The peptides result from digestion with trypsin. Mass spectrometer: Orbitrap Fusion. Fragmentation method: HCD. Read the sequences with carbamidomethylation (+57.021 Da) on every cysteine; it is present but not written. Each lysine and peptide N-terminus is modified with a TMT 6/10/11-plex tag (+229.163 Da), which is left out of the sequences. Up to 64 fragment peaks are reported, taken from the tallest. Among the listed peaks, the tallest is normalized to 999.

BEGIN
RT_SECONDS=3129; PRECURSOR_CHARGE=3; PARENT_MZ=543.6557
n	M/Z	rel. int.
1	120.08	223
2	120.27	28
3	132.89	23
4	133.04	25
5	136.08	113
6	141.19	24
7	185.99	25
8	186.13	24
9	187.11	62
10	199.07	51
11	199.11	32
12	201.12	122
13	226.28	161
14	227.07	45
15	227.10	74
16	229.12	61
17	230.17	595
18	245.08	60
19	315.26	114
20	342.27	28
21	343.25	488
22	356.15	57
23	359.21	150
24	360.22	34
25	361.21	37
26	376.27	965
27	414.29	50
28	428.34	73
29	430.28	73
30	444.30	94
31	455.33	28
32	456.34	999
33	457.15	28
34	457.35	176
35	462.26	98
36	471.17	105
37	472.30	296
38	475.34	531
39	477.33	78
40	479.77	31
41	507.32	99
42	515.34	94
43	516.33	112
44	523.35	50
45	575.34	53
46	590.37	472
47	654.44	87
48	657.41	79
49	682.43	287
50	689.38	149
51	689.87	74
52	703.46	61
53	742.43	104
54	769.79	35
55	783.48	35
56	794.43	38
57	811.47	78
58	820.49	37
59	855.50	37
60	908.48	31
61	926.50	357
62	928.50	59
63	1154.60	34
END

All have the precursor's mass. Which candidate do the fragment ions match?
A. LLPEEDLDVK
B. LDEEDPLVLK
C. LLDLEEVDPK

(A)
How many b and y ions match? 9 for A, 2 for B and 3 for C.

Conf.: 99%
Annotation: 456.34 (b2), 376.27 (y1), 230.17 (whole tag), 475.34 (y2), 343.25 (b1), 590.37 (y3), 926.50 (b6), 682.43 (b4), 201.12 (int DL-CO), 315.26 (a1), 471.17 (int PEED), 654.44 (a4), 811.47 (b5), 227.10 (int PE), 428.34 (a2), 229.12 (int DL), 703.46 (y4), 245.08 (int ED), 356.15 (int PEE), 227.07 (int ED-H2O), 783.48 (a5), 199.11 (int PE-CO)